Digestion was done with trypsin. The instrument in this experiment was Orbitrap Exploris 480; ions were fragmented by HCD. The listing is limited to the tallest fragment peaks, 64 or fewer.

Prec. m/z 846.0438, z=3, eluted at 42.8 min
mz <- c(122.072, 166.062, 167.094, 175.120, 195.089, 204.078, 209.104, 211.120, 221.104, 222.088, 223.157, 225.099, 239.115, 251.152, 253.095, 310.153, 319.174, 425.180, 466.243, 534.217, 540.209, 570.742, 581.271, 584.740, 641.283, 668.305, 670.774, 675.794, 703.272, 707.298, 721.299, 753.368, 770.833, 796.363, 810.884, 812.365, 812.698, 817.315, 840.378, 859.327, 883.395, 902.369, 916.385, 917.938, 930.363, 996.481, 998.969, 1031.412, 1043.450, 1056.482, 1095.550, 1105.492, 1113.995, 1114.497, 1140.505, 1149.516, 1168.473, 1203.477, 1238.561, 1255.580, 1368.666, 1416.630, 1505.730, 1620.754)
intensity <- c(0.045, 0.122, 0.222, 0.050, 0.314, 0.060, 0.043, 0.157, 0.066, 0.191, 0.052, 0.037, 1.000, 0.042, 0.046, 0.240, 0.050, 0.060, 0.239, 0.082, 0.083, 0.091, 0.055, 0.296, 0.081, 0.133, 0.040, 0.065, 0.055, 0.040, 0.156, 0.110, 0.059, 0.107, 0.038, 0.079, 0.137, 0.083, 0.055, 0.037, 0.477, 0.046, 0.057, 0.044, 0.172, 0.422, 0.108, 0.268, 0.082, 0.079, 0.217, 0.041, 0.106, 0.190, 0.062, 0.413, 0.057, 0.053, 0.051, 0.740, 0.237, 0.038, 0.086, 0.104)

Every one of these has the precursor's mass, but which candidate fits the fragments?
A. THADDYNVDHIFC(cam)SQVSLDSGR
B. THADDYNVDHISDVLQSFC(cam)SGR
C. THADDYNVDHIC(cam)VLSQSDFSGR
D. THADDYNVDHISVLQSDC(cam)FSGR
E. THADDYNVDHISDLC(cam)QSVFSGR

Option: C; peptide: THADDYNVDHIC(cam)VLSQSDFSGR. Ion types: b and y; matched: 24 for A, 23 for B, 32 for C, 24 for D and 24 for E.

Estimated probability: 99%
Peak annotations:
b2 239.12
y11 1255.58
y8 883.40
y9 996.48
y20 2+ 1149.52
b10 2+ 584.74
b9 1031.41
b3 310.15
y4 466.24
y12 1368.67
y10 1095.55
y19 2+ isotope 1114.50
a2 211.12
b12 2+ 721.30
y21 3+ isotope 812.70
y6 668.31
y13 2+ 753.37
y17 2+ 998.97
y7 796.36
y19 2+ 1114.00
y14 1620.75
y13 1505.73
b5 540.21
b7 817.32
b11 2+ 641.28
y21 3+ 812.37
y18 2+ 1056.48
b2-H2O 221.10
y20-H2O 2+ 1140.51
b4 425.18
b13 2+ 770.83
b8 916.39
b10 1168.47
y5 581.27
prec-NH3 3+ 840.38
b6 703.27
internal-HI-CO 223.16
y11-NH3 1238.56
y3 319.17
y1 175.12
internal-DH 253.10
internal-HA 209.10
internal-HI 251.15
y19-NH3 2+ 1105.49
y14 2+ 810.88
internal-DH-CO 225.10